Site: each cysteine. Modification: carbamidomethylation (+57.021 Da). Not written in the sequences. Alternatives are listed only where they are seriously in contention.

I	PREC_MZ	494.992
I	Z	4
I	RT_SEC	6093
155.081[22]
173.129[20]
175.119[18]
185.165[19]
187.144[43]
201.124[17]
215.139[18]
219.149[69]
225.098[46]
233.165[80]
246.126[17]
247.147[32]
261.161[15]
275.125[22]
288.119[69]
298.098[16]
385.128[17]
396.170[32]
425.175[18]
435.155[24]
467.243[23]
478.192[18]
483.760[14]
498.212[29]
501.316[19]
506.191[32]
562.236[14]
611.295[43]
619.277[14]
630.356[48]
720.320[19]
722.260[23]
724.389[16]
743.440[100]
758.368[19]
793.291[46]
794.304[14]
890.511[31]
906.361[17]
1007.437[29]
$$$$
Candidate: FLSHCLLVTLACHHPGD
Certainty: high
Close rivals: none
Formula: C87H133N25O24S2 | Calculated mass: 1975.9397 Da | Intensity explained: 37% | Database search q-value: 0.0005 | Order not shown by the fragments: F1-L2, S3-L6, L7-V8, T9-L10, P15-D17
Matched peaks: {"233.165": "a2", "288.119": "y3", "793.291": "y7", "506.191": "internal ACHH", "498.212": "internal LSHC", "1007.437": "y9", "435.155": "internal CHH", "467.243": "b4-H2O", "722.260": "y6", "758.368": "b6", "425.175": "y4", "385.128": "internal SHC", "261.161": "b2", "562.236": "y5"}

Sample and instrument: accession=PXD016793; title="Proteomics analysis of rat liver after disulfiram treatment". In terms of species, the sample is from Rattus norvegicus. The sample: strain: Sprague-Dawley; material: liver; treatment: disulfiram; dose: 100 mg/kg body weight; medium: standard diet; time: 12 weeks. For digestion, trypsin was used. Tandem mass spectra were obtained on Q Exactive by means of HCD fragmentation.